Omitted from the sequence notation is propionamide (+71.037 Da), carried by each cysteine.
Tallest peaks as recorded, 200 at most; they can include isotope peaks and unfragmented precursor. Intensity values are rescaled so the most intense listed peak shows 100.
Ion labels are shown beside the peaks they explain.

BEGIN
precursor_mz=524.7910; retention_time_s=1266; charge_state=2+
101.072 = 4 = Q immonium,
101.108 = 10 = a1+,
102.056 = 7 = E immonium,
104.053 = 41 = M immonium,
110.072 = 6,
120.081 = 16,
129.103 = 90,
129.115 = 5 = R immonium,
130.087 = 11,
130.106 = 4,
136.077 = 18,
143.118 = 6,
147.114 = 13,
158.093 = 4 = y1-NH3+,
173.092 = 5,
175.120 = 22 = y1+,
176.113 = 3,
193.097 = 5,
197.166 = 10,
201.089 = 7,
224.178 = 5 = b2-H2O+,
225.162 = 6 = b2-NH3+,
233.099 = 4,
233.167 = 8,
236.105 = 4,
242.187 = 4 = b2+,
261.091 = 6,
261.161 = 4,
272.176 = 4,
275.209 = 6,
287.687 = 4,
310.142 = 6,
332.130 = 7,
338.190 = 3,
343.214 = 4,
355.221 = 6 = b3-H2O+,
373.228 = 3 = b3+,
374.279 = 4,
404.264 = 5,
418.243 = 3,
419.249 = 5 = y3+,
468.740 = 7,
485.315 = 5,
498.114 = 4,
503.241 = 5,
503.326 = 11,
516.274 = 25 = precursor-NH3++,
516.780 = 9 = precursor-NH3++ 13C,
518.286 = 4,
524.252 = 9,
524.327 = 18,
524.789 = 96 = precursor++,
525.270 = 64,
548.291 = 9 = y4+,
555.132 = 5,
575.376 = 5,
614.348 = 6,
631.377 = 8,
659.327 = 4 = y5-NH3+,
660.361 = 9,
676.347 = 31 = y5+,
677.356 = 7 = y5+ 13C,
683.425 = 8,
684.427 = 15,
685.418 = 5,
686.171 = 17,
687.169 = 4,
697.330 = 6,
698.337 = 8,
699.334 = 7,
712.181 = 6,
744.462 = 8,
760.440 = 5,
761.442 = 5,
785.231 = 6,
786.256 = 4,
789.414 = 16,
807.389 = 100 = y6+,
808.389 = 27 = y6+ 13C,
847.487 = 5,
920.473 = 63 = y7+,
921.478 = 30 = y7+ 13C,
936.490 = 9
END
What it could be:
1) KLMQELMR: secure, 99%
Modifications: none
Error: +10.0 ppm
Share of listed intensity explained: 48%
Bond coverage: 6 of 7
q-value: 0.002
Measured neutral mass: 1047.567 Da
Stretches of unproven order: L6-M7

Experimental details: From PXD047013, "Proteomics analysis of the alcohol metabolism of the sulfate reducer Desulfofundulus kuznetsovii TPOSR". Taxonomy: Desulfofundulus sp. TPOSR. Peptides were generated by digestion with trypsin. Which instrument and fragmentation? Orbitrap Exploris 480 and HCD.